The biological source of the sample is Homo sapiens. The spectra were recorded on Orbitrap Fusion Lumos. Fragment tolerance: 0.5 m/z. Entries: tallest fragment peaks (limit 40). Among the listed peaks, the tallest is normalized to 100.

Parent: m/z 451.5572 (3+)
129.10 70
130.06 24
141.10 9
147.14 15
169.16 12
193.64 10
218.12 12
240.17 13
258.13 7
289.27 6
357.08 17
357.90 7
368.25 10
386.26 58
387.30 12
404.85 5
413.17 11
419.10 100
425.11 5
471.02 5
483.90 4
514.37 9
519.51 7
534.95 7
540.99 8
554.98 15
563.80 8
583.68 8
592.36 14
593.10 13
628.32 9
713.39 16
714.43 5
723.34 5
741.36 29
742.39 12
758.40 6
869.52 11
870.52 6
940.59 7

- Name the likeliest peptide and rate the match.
  ADS[+79.9663]RESLKPAAK (highly likely, 90%); alternatively EQRGLVEGAS[+79.9663]VK (less likely, 5%)
More than one sequence is compatible with the scan.

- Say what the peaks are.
  * 129.10 = y1-18
* 147.14 = y1
* 169.16 = b2-18
* 193.64 = y4(2+)
* 218.12 = y2
* 289.27 = y3
* 368.25 = y4-18
* 386.26 = y4
* 387.30 = y4 isotope
* 419.10 = p-98(3+)
* 483.90 = b9-98(2+)
* 514.37 = y5
* 519.51 = b10-98(2+)
* 534.95 = y10-98(2+)
* 554.98 = b11-98(2+)
* 583.68 = y10(2+)
* 592.36 = y11-98(2+)
* 628.32 = b6-98
* 741.36 = b7-98
* 742.39 = b7-98 isotope
* 869.52 = b8-98
* 870.52 = b8-98 isotope

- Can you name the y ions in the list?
  y1, y2, y3, y4, y5 and y10.

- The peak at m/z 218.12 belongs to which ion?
  m/z 218.12 is y2: the last 2 residues (AK), charge 1+.